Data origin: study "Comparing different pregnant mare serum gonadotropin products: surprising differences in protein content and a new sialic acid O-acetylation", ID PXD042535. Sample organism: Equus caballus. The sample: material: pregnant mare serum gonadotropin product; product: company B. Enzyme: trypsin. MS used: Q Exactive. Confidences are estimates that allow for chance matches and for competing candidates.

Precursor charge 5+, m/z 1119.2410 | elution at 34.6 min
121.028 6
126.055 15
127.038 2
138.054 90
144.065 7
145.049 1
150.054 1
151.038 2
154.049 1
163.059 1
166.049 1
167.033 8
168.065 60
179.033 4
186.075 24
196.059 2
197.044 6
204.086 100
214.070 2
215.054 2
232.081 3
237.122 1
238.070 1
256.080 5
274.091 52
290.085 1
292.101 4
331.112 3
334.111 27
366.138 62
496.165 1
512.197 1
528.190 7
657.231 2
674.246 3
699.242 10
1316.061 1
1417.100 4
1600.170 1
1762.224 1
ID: no peptide assigned